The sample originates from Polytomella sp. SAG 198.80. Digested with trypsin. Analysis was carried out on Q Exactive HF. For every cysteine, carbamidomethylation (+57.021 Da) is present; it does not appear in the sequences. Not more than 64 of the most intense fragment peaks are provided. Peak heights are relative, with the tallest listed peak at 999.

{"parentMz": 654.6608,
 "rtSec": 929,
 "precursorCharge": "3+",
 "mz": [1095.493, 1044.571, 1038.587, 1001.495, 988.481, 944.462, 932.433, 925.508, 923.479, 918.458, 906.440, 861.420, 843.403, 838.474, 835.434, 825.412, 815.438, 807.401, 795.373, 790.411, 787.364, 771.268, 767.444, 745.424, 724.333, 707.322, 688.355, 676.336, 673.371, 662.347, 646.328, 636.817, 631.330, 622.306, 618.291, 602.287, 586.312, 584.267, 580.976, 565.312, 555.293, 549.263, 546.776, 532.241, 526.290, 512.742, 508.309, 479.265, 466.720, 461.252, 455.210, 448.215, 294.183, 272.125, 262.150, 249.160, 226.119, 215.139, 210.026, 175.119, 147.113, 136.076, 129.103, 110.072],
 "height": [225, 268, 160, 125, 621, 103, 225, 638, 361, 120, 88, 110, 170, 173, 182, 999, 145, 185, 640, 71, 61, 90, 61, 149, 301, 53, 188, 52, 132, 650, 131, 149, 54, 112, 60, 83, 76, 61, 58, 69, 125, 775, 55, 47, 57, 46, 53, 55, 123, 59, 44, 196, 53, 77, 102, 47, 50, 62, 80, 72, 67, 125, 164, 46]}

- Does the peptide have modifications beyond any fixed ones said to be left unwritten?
  Nope.

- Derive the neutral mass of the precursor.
  1960.961 Da, found by subtracting 1.00728 from the m/z and multiplying the difference by 3.

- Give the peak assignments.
  175.119 (y1), 262.150 (y2), 448.215 (y4), 549.263 (y5), 662.347 (y6), 825.412 (y7), 988.481 (y8), 618.291 (b5), 861.420 (b7), 532.241 (y5-NH3), 807.401 (y7-H2O), 843.403 (b7-H2O), 136.076 (imm. Y)

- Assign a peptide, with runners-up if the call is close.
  {"MKETQKDIYYITGESR": "99%"}

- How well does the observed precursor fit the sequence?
  Against the calculated m/z of 654.6594, the error is +2.1 ppm.

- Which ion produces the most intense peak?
  m/z 825.412 represents y7, namely the last 7 residues (YITGESR), charge 1+.

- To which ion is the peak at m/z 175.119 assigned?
  The peak at m/z 175.119 is the ion y1, which here means the last residue (R), charge 1+.